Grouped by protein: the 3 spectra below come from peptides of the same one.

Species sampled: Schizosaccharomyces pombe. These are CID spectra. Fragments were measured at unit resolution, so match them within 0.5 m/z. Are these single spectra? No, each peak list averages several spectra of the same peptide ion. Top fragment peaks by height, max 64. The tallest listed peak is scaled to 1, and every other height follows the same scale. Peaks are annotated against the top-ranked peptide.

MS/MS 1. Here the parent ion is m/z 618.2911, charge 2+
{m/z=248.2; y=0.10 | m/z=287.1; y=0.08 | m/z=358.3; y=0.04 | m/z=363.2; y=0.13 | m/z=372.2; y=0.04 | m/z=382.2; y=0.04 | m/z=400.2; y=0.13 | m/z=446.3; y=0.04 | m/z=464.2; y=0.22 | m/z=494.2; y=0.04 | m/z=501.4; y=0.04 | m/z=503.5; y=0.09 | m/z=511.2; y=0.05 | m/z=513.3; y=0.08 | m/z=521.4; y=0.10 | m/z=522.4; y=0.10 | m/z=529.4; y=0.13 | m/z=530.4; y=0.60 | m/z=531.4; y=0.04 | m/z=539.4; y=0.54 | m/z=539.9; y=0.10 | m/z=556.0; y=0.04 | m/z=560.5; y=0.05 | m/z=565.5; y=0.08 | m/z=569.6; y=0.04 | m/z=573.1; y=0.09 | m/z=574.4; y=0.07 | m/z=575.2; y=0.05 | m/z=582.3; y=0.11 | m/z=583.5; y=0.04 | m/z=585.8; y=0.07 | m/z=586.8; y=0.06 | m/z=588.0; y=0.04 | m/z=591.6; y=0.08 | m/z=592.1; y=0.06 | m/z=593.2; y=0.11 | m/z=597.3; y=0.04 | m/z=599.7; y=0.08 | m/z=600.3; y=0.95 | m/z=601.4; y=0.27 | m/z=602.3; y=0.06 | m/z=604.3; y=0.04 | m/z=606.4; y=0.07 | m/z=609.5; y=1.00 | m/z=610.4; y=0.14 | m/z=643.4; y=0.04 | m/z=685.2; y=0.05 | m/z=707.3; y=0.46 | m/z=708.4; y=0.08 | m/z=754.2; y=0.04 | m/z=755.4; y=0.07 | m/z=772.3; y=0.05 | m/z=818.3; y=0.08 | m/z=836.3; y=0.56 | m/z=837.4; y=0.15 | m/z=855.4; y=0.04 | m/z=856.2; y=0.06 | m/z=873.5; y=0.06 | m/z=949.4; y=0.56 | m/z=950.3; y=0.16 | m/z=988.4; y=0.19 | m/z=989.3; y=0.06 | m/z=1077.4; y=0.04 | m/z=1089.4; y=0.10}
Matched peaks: 248.2 y2 +TK, 363.2 y3 +D, 464.2 y4 +T, 593.2 y5 +E, 707.3 y6 +N, 836.3 y7 +E, 949.4 y8 +L, 1077.4 y9 +Q, 539.4 y9²⁺, 287.1 b3 +SAQ, 400.2 b4 +L, 643.4 b6 +EN, 772.3 b7 +E, 873.5 b8 +T, 988.4 b9 +D, 1089.4 b10 +T, 446.3 y4-H2O, 818.3 y7-H2O, 530.4 y9-H2O²⁺, 382.2 b4-H2O, 511.2 b5-H2O, 755.4 b7-NH3, 855.4 b8-H2O, 372.2 a4, 609.5 precursor-H2O²⁺, 708.4 y6 13C, 837.4 y7 13C, 950.3 y8 13C, 989.3 b9 13C
Peptide: SAQLENETDTK 0.99

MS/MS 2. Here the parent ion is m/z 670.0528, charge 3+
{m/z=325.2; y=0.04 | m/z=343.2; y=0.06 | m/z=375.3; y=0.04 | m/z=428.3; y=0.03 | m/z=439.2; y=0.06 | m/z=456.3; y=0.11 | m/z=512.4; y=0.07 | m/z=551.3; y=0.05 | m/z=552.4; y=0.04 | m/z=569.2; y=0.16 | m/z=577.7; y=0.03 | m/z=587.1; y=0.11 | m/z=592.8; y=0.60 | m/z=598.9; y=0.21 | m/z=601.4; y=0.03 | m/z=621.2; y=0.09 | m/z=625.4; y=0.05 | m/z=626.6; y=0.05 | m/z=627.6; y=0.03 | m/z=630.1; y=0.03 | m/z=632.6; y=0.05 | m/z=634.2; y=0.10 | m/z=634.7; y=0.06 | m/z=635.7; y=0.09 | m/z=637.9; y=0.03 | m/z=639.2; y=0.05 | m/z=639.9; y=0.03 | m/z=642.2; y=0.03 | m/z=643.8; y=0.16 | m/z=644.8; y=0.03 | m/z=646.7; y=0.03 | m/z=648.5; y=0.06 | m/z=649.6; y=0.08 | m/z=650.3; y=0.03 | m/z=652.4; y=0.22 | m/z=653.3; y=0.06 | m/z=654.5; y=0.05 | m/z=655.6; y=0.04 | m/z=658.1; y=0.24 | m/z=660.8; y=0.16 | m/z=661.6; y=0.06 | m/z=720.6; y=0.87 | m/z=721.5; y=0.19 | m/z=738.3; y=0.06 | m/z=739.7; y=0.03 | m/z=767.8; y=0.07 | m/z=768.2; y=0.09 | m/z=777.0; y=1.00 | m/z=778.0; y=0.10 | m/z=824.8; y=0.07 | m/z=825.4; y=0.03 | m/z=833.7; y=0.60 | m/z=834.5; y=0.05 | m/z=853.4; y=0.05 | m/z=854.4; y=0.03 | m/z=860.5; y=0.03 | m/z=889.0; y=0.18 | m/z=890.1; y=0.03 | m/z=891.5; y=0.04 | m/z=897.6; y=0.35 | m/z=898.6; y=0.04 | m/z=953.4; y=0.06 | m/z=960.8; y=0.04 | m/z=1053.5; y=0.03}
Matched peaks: 375.3 y3 +SIR, 512.4 y4 +H, 625.4 y5 +L, 853.4 y7 +DL, 621.2 y11²⁺, 720.6 y13²⁺ +TP, 777.0 y14²⁺ +L, 833.7 y15²⁺ +I, 897.6 y16²⁺ +Q, 598.9 y16³⁺, 343.2 b3 +LTQ, 456.3 b4 +I, 635.7 b12²⁺, 768.2 y14-H2O²⁺, 325.2 b3-H2O, 652.4 b6-H2O, 889.0 y16-NH3²⁺ or y16-H2O²⁺, 653.3 b6-H2O 13C
Peptide: LTQILTPSTSLDLLHSIR 0.99

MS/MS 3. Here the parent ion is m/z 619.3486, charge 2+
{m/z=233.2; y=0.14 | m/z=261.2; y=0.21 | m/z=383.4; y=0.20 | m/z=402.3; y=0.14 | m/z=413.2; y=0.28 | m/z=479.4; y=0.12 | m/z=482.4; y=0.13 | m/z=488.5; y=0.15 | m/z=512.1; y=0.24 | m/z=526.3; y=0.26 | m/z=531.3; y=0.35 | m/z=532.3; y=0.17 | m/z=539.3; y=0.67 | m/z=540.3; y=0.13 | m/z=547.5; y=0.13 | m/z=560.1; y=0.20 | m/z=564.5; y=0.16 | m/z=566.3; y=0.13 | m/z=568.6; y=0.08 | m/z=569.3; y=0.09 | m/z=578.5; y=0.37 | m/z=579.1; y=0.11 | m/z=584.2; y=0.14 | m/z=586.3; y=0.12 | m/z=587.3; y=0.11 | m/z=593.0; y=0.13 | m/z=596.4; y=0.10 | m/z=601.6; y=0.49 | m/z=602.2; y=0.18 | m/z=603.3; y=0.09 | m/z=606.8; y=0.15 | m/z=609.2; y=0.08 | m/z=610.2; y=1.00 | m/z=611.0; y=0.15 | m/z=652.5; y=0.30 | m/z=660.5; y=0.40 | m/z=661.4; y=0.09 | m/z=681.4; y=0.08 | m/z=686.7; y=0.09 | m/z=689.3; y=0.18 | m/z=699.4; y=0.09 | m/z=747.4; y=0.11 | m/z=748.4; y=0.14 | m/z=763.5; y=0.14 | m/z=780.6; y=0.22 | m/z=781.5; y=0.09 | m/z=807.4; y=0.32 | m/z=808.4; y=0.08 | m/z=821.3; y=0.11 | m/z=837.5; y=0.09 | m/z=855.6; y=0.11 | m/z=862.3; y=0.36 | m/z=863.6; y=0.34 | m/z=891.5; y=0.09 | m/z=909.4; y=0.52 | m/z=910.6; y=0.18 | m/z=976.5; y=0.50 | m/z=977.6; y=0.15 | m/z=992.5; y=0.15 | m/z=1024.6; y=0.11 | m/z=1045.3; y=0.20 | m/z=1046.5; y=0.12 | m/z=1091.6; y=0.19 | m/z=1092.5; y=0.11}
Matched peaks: 383.4 y3 +HVK, 482.4 y4 +V, 539.3 y5 +G, 652.5 y6 +L, 780.6 y7 +Q, 909.4 y8 +E, 512.1 y9²⁺ +I, 547.5 y10²⁺ +A, 586.3 b6, 699.4 b7 +L, 855.6 b9 +GV, 992.5 b10 +H, 1091.6 b11 +V, 763.5 y7-NH3, 891.5 y8-H2O, 569.3 b6-NH3, 681.4 b7-H2O, 837.5 b9-H2O, 610.2 precursor-H2O²⁺, 540.3 y5 13C, 781.5 y7 13C, 910.6 y8 13C, 1092.5 b11 13C
Peptide: SGAIEQLGVHVK 0.99

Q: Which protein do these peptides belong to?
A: Signal recognition particle receptor subunit alpha homolog (srp101, O43032).

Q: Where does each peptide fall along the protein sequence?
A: SAQLENETDTK (121-131), LTQILTPSTSLDLLHSIR (316-333), SGAIEQLGVHVK (383-394).

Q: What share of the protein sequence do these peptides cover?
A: The peptides include 41 of the 547 residues of the protein (7%).